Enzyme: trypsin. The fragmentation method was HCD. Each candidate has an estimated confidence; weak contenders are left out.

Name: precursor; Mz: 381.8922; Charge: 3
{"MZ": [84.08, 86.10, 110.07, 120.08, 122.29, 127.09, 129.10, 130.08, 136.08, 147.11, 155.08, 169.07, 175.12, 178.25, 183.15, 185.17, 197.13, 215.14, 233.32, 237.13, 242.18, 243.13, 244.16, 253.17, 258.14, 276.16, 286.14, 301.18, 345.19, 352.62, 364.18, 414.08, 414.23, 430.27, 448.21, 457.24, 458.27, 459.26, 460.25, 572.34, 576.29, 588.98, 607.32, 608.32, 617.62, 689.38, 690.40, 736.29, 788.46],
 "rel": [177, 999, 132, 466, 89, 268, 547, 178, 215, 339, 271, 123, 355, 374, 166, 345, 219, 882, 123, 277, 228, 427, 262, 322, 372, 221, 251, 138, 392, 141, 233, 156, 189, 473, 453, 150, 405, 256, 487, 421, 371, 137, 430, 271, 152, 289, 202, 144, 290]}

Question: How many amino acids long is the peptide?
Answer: The peptide is 10 residues long.

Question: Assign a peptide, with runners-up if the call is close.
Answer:
- LEIVLKGDEK (99%)

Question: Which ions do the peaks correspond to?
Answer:
- 84.08: imm. K-NH3
- 86.10: imm. L/I
- 129.10: y1-H2O
- 130.08: y1-NH3
- 147.11: y1
- 215.14: a2
- 243.13: b2
- 258.14: y2-H2O
- 276.16: y2
- 345.19: y6++
- 448.21: y4
- 572.34: precursor++
- 576.29: y5
- 689.38: y6
- 788.46: y7